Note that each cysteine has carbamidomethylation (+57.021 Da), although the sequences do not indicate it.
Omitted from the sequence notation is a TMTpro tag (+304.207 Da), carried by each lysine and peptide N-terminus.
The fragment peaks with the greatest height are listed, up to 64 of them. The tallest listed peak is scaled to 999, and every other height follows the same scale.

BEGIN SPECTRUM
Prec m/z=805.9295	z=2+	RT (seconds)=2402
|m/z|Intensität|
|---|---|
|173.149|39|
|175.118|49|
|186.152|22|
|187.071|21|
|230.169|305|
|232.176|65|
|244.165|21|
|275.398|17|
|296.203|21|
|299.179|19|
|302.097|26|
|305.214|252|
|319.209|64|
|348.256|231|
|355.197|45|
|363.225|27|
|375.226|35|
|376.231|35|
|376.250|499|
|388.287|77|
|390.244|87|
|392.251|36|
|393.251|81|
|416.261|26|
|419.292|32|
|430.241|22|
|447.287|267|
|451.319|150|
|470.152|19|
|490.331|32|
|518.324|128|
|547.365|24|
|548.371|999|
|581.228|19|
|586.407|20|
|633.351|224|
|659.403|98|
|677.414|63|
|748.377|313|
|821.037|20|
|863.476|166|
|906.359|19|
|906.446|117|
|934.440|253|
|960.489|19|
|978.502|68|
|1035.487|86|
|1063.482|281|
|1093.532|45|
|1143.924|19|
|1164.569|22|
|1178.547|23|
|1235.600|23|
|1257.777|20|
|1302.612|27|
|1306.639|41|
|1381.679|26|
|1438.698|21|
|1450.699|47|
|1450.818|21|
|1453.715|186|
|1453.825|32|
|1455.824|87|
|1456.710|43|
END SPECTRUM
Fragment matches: 451.319: y1 +K, 548.371: y2 +P, 677.414: y3 +E, 863.476: y5 +GE, 978.502: y6 +D, 1093.532: y7 +D, 1164.569: y8 +A, 1235.600: y9 +A, 376.250: b1 +A, 447.287: b2 +A, 518.324: b3 +A, 633.351: b4 +D, 748.377: b5 +D, 934.440: b7 +GE, 1063.482: b8 +E, 659.403: y3-H2O, 960.489: y6-H2O, 348.256: a1, 419.292: a2, 490.331: a3, 906.446: a7, 1035.487: a8, 187.071: int. AD, 302.097: int. ADD, 305.214: intact tag
Possible sequences:
1. AAADDGEEPK [99%]
Modified residues: only the fixed ones
Monoisotopic mass: 1609.8445 Da
Error: -0.0 ppm
Bond coverage: 8 of 9
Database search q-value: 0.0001
Species: Mus musculus
Stretches of unproven order: G6-E7

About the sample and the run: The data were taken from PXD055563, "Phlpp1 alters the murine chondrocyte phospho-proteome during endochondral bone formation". The sample originates from Mus musculus. Sample conditions: material: chondrocytes; extract: total protein (unenriched); fraction: 11. The proteins underwent trypsin digestion. Instrument = Orbitrap Fusion Lumos.